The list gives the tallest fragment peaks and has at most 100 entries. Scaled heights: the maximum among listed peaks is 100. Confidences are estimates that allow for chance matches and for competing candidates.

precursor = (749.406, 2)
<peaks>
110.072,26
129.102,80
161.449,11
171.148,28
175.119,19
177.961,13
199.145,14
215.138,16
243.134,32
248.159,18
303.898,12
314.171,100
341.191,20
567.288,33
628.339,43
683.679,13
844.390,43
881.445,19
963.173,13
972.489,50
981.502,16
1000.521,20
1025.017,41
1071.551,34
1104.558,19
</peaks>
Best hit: IEAIVKNYPEGHK
Reliability: high
Other candidates: n/a
Modified residues: none | Elemental formula: C68H108N18O20 | Intensity explained: 65% | Backbone bonds with an ion: 7 of 12 | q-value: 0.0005 | Protein: NADH dehydrogenase [ubiquinone] flavoprotein 2, mitochondrial (NDUFV2, P19404) | Neutral mass: 1496.797 Da
Assigned peaks:
110.072 imm H
129.102 y1-H2O
215.138 a2
243.134 b2
314.171 b3
341.191 y3
567.288 y5
628.339 y11^2
844.390 y7
972.489 y8
1071.551 y9

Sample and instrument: Organisms in this study: Homo sapiens and Mus musculus. Peptides were produced with trypsin as the protease. MS/MS acquired on Q Exactive.